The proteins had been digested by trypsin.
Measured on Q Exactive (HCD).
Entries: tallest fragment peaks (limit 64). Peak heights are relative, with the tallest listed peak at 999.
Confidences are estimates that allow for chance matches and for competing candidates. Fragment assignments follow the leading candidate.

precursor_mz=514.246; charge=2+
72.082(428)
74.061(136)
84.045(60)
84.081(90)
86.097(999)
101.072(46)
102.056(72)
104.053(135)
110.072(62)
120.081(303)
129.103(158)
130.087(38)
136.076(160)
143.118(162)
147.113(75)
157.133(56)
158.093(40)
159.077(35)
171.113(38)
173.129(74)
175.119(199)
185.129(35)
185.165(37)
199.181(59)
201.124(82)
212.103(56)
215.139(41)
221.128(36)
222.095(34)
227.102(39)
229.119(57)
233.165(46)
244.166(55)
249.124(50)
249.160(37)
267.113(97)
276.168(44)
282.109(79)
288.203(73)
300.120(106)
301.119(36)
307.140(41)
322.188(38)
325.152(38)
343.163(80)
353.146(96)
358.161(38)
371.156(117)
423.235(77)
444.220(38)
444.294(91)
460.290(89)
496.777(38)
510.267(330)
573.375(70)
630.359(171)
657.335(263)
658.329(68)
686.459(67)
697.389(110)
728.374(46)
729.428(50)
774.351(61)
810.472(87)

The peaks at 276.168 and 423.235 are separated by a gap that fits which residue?
The gap is 147.067, which matches phenylalanine (F), residue mass 147.068.

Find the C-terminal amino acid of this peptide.
Arginine, R.

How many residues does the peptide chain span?
The peptide is 9 residues long.

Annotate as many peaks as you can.
74.061: Imm-T; 84.045: a1; 101.072: Imm-Q; 120.081: Imm-F; 158.093: y1-17; 175.119: y1; 276.168: y2; 282.109: b3-18; 300.120: b3; 343.163: a4; 353.146: b4-18; 371.156: b4; 423.235: y3; 510.267: y4; 657.335: y5; 728.374: y6

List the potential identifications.
(-17.03)-QSTAFSFTR 0.99

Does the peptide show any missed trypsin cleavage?
Missed cleavages: none.

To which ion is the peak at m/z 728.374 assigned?
Identity of m/z 728.374: y6 - the last 6 residues (AFSFTR), charge 1+.